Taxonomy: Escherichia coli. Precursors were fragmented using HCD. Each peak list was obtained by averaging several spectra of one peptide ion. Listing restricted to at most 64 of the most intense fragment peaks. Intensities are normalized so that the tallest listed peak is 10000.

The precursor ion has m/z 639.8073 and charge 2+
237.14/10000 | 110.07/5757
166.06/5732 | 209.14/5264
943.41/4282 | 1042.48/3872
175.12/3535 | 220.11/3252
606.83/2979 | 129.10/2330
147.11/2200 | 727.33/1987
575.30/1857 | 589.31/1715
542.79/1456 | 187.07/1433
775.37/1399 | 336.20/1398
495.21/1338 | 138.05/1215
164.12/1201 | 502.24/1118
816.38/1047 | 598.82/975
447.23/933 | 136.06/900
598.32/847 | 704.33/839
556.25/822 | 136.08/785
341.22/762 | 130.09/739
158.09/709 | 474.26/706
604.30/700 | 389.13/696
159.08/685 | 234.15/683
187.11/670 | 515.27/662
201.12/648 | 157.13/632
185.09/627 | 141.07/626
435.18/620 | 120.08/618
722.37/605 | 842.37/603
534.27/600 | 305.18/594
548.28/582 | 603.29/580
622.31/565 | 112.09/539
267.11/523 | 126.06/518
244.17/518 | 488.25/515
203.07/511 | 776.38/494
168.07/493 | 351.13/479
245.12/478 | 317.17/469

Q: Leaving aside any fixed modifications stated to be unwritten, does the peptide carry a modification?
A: Yes, the following: oxidation on S10.

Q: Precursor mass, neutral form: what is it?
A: 1277.600 Da, from (m/z − 1.00728) × 2.

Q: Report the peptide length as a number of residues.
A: Length: 11 residues.

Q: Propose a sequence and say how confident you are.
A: VHVTDYTNAS[+15.9949]R (confidence 99%)

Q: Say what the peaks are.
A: 110.07 H immonium, 112.09 R-NH3 immonium, 136.08 Y immonium, 158.09 y1-NH3, 175.12 y1, 201.12 int. VT, 209.14 a2, 237.14 b2, 336.20 b3, 534.27 b5-H2O, 727.33 y6, 816.38 b7, 842.37 y7, 943.41 y8, 1042.48 y9

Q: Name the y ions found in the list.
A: y1, y6, y7, y8 and y9.

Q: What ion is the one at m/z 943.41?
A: The m/z 943.41 peak is y8, meaning the last 8 residues (TDYTNASR), charge 1+.

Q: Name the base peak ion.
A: mz=237.14; ion=b2; description=the first 2 residues (VH), charge 1+

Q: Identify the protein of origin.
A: Glycerol kinase (glpK, P0A6F3), residues 179 to 189.